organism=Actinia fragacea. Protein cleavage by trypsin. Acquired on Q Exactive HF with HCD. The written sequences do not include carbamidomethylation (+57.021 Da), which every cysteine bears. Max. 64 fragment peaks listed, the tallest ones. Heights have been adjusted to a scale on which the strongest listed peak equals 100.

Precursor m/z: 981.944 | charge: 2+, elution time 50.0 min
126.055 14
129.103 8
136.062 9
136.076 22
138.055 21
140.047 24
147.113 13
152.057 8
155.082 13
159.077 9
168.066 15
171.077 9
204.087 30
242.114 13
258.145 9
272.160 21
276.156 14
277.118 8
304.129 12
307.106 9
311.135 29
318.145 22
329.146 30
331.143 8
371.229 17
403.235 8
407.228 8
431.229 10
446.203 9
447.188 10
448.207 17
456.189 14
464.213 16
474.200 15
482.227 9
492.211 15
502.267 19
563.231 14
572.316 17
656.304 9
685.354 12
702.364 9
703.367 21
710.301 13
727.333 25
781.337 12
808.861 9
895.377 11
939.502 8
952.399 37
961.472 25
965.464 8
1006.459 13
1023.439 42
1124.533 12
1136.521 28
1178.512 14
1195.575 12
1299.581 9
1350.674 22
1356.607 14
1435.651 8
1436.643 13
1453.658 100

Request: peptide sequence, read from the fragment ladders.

At charge 2+, a precursor m/z of 981.944 gives a neutral mass of 1961.873 Da.

Here is the y series, read from the C-terminus and starting from water plus a proton (19.018):
y1 147.113: +128.095 = K
y2 276.156: +129.043 = E
y4 448.207: +172.051 = a gap that may be D + G (this step gives no order)
y5 563.231: +115.024 = D
y6 710.301: +147.070 = F
y7 781.337: +71.036 = A
y8 895.377: +114.040 = N
y9 952.399: +57.022 = G
y10 1023.439: +71.040 = A
y11 1136.521: +113.082 = L/I
y12 1299.581: +163.060 = Y
y13 1356.607: +57.026 = G
y14 1453.658: +97.051 = P
MH+ exceeds the last y ion by 509.22, corresponding to a stretch of undetermined residues

These singly charged ions give only part of the sequence: (509.22 Da)PGYLAGNAFD(172.051 Da)EK. Each L may be isoleucine.

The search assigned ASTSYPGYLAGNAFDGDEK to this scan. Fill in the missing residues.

- ASTSY: calculated 509.212, observed 509.22
- GD: calculated 172.048, observed 172.051
Calculated mass 1961.864 Da; observed 1961.873 Da.

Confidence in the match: 99%
Peak labels: 147.113 = y1+ +K | 276.156 = y2+ +E | 448.207 = y4+ +GD | 563.231 = y5+ +D | 710.301 = y6+ +F | 781.337 = y7+ +A | 895.377 = y8+ +N | 952.399 = y9+ +G | 1023.439 = y10+ +A | 1136.521 = y11+ +L | 1299.581 = y12+ +Y | 1356.607 = y13+ +G | 1453.658 = y14+ +P | 727.333 = y14++ | 808.861 = y15++ +Y | 159.077 = b2+ +AS | 129.103 = y1-H2O+ | 258.145 = y2-H2O+ | 1435.651 = y14-H2O+ | 1436.643 = y14-NH3+ | 242.114 = b3-H2O+ | 329.146 = b4-H2O+ | 492.211 = b5-H2O+ | 155.082 = int PG | 318.145 = int YPG | 431.229 = int PGYL | 502.267 = int PGYLA | 136.076 = imm. Y